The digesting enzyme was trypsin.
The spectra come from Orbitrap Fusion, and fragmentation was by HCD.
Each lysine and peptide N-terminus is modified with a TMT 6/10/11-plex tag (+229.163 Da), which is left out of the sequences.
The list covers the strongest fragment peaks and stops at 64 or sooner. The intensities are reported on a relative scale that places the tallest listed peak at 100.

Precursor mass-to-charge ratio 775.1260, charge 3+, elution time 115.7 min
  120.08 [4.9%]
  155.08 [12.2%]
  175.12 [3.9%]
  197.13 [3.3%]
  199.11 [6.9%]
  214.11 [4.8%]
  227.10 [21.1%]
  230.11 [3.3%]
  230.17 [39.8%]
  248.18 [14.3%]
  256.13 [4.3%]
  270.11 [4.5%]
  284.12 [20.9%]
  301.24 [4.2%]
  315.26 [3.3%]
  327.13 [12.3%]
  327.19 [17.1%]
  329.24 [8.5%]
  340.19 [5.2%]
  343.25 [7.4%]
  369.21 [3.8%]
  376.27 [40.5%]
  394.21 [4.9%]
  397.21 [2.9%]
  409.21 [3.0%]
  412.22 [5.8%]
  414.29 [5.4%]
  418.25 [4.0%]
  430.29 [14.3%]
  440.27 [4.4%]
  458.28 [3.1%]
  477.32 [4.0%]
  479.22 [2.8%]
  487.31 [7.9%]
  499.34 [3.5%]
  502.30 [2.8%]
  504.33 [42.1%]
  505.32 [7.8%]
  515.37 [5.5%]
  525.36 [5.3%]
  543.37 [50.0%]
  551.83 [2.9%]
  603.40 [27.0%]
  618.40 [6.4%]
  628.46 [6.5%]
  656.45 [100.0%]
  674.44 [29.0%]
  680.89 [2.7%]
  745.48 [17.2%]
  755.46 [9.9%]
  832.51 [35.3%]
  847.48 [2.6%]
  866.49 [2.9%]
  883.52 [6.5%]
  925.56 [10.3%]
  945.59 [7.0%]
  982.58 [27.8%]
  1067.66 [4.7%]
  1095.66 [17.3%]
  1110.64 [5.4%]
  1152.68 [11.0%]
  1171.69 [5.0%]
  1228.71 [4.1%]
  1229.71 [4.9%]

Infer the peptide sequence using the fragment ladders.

The 3+ precursor ion, m/z 775.1260, has neutral mass 2322.356 Da.

From the C-terminus, the y series, with water plus one proton (19.018) as its origin:
y1 376.27: +357.25 = K(+229.16)
y2 504.33: +128.06 = Q
y3 603.40: +99.07 = V
y4 674.44: +71.04 = A
y5 745.48: +71.04 = A
y6 832.51: +87.03 = S
y7 945.59: +113.08 = L/I
y9 1171.69: +226.10 = possibly E + P
y10 1228.71: +57.02 = G
Subtract the last y ion from the whole peptide (MH+): 1094.65 = a stretch of undetermined residues

For the b series, read from the N-terminus and start from a proton (1.007):
b1 329.24: +328.23 = V with the terminal +229.16
b2 430.29: +101.05 = T
b3 543.37: +113.08 = L/I
b4 656.45: +113.08 = L/I
b 925.56: +269.11 = a stretch of undetermined residues
b 982.58: +57.02 = G
b 1095.66: +113.08 = L/I
b 1152.68: +57.02 = G

That gives VTLL<gap 269.11>GLG<gap 226.10>LSAAVQK; these steps do not settle the rest. Leu and Ile weigh the same, so both are written L.

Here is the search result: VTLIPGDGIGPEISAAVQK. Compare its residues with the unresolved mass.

- PGD: calculated 269.101, observed 269.11
- PE: calculated 226.095, observed 226.10
Calculated mass 2322.356 Da; observed 2322.356 Da.

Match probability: 99%
Marked peaks:
int PG: 155.08
int PE-CO: 199.11
int PE: 227.10
int SAA: 230.11
intact tag: 230.17
int PGD: 270.11
int GPE: 284.12
a1: 301.24
int PGDG: 327.13
b1: 329.24
int PEI: 340.19
y1: 376.27
int IGPE: 397.21
b2: 430.29
y2-NH3: 487.31
y2: 504.33
a3: 515.37
b3-H2O: 525.36
b3: 543.37
y3: 603.40
a4: 628.46
b4: 656.45
y4: 674.44
y5: 745.48
y6: 832.51
b7: 925.56
y7: 945.59
b8: 982.58
a9: 1067.66
b9: 1095.66
b10: 1152.68
y9: 1171.69
y10: 1228.71
y10 isotope: 1229.71